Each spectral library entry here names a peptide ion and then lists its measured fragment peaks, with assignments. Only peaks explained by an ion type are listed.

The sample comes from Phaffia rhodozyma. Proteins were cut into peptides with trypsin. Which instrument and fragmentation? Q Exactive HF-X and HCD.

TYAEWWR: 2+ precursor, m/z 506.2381
136.08[164] imm(Y)
159.09[76] imm(W)
175.12[121] y1
207.11[28] internal YA-CO
235.11[18] internal YA
237.12[999] a2
265.12[154] b2
336.15[23] b3
344.17[63] y2-NH3
361.20[49] y2
387.17[30] internal AEW
530.25[23] y3-NH3
547.28[163] y3
676.32[171] y4
747.36[719] y5
910.42[60] y6
ID confidence: 99%

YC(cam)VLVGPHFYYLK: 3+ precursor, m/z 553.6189
120.08[124] imm(F)
129.10[120] y1-H2O
130.09[110] y1-NH3
136.08[999] imm(Y)
147.11[188] y1
260.20[64] y2
296.11[60] a2
324.10[205] b2
373.19[98] internal C(cam)VL
423.17[50] b3
423.26[37] y3
435.73[56] y6^2
484.26[70] y7^2
512.77[147] y8^2
562.30[145] y9^2
586.32[37] y4
618.84[93] y10^2
668.38[61] y11^2
733.40[53] y5
870.45[43] y6
967.50[73] y7
1024.52[175] y8
1123.59[99] y9
ID confidence: 99%

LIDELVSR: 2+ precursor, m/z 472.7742
175.12[130] y1
199.18[794] a2
227.18[136] b2
358.16[77] internal IDE
361.22[85] y3
603.35[194] y5
718.37[999] y6
831.46[118] y7
ID confidence: 98%